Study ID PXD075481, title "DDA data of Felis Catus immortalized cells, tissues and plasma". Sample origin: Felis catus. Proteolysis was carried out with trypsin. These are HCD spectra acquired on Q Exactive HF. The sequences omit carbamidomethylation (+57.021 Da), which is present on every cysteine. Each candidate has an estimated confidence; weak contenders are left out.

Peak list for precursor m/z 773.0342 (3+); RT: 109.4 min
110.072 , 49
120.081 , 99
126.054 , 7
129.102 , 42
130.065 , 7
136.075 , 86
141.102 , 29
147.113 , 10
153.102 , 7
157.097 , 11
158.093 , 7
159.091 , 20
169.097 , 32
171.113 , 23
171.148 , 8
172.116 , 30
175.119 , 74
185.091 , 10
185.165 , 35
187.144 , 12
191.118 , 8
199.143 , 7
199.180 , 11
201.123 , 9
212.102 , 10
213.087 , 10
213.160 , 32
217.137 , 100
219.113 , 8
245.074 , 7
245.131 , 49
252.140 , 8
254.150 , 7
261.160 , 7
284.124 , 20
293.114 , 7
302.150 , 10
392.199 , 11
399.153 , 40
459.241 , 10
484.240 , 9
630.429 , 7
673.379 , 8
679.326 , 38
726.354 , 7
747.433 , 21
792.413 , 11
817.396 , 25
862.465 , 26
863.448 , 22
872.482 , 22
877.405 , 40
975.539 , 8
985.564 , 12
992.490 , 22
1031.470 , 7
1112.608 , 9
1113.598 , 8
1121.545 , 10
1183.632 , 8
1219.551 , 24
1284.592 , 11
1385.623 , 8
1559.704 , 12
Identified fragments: 110.072 is Imm-H | 120.081 is Imm-F | 136.075 is Imm-Y | 157.097 is int. PS-28 | 158.093 is y1-17 | 171.113 is int. LG | 175.119 is y1 | 185.091 is int. PS | 191.118 is int. FA-28 | 217.137 is a2 | 219.113 is int. FA | 245.131 is b2 | 261.160 is int. LF | 293.114 is int. YE | 392.199 is b3 | 459.241 is y3 | 679.326 is y5 | 792.413 is y6 | 863.448 is y7 | 877.405 is y15^2+ | 992.490 is y8 | 1121.545 is y9 | 1284.592 is y10 | 1559.704 is y13
Proposed peptide: MLFATPPSSTYEEALGYFHR
Conf.: 0.99
Elemental formula: C107H153N25O31S | Monoisotopic mass: 2316.0885 Da | Bonds covered: 12 of 19 | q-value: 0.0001 | Organism: Felis catus | Precursor neutral mass: 2316.081 Da